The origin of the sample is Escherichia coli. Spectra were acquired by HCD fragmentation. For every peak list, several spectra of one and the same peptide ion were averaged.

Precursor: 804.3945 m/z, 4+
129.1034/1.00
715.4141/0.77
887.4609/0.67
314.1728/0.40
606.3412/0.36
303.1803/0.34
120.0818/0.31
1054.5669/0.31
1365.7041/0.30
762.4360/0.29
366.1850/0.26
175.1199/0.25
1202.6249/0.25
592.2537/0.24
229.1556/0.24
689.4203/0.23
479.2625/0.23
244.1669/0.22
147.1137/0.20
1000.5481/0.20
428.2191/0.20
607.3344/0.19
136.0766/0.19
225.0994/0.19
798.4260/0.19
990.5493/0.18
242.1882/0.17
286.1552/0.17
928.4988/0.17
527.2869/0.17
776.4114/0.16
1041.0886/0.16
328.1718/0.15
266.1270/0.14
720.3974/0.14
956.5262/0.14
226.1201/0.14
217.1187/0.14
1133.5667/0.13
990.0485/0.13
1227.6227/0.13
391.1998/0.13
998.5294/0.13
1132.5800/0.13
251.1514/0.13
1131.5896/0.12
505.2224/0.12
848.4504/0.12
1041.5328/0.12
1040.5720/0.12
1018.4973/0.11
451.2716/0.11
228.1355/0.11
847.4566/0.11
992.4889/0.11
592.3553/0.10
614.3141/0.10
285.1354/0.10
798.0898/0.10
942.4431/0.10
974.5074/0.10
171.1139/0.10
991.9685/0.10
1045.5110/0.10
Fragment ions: 147.1137 y1, 244.1669 y2, 606.3412 y5, 720.3974 y6, 848.4504 y7, 1133.5667 y10, 505.2224 b4, 592.2537 b5, 942.4431 b17(2+), 991.9685 b18(2+), 129.1034 y1-H2O, 1045.5110 y9-NH3, 120.0818 imm F, 136.0766 imm Y, 607.3344 y5 isotope
Peptide call: GYFHSPATGQLMLDHPMVVADVQNPHQPK (prob. 90%)
Mods: none | Cleavages seen: 10 of 28 | Residues whose order the peaks leave open: G1-H4, P6-M17, A20-V22, P25-Q27